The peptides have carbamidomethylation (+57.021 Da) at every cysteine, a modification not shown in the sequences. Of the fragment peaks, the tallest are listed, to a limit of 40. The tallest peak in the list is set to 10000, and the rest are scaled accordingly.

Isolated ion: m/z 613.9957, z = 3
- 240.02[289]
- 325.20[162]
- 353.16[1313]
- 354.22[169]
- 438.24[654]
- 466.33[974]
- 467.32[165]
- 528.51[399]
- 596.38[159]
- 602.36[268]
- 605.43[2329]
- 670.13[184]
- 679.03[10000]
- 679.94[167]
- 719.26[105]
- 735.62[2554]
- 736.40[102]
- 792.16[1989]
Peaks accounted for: y10++ (605.43) | y11++ +F (679.03) | y12++ +I (735.62) | y13++ +L (792.16) | y13+++ (528.51) | b2-H2O (240.02) | b3-H2O (353.16) | b4-H2O (466.33) | b3-H2O isotope (354.22) | b4-H2O isotope (467.32)
Putative IDs:
1. EQLIFPEIDYDK(+8.01)VSK(+8.01) (confidence 0.90)
Molecular formula: C72[13C]12H130N14[15N]4O27 | Monoisotopic mass: 1838.9637 Da | Explained intensity: 92% | Cleavages seen: 4 of 14 | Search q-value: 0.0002 | Protein: Large ribosomal subunit protein uL5 (rplE, A6QJ80) | Location: 134-148 | Species: Staphylococcus aureus | Measured neutral mass: 1838.965 Da | Residues whose order the peaks leave open: E1-Q2, P6-K15

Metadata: The sample is from Staphylococcus aureus subsp. aureus str. Newman. Proteins were digested with trypsin. Acquired with CID fragmentation. Expect fragment mass errors of up to 0.5 m/z.